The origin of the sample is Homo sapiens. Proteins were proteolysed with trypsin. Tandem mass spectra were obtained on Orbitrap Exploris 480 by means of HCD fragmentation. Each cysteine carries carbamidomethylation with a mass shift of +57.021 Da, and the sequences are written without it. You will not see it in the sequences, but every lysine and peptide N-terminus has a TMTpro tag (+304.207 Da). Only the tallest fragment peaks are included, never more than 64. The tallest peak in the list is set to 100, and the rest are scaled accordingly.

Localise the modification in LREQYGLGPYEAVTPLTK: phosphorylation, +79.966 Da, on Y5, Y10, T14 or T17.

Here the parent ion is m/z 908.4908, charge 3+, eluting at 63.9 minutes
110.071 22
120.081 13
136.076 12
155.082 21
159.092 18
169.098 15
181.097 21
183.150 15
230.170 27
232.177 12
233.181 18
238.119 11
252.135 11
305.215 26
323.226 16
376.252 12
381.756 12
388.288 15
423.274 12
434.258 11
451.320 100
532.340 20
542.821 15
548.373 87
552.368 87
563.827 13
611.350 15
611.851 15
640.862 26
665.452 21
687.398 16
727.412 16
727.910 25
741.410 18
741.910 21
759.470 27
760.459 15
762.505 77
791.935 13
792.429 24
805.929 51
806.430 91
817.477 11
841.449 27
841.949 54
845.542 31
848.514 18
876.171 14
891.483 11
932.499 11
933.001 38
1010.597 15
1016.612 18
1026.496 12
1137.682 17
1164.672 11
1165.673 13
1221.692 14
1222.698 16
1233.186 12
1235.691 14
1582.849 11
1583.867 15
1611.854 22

Evidence: y2 at 552.368, y3 at 665.452 and y4 at 762.505. Fits T14. Does not fit T17. The signal assigned to b10^2 at 741.410, b11^2 at 805.929 and b12^2 at 841.449 is compatible with T14 and not with Y10. It is T14, and not Y5, that fits b10^2 at 741.410, b11^2 at 805.929 and b12^2 at 841.449. The peptide is LREQYGLGPYEAVT(ph)PLTK, with the modification on T14.

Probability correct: 99%
Matched peaks: 136.076 is Imm-Y; 305.215 is cleaved tag; 381.756 is y4^2; 423.274 is y5-H3PO4^2; 451.320 is y1; 552.368 is y2; 611.350 is b8^2; 611.851 is b8^2+i; 665.452 is y3; 741.410 is b10^2; 741.910 is b10^2+i; 762.505 is y4; 805.929 is b11^2; 806.430 is b11^2+i; 841.449 is b12^2; 841.949 is b12^2+i; 845.542 is y5-H3PO4; 932.499 is b14-H3PO4^2; 1164.672 is b7; 1165.673 is b7+i; 1221.692 is b8; 1222.698 is b8+i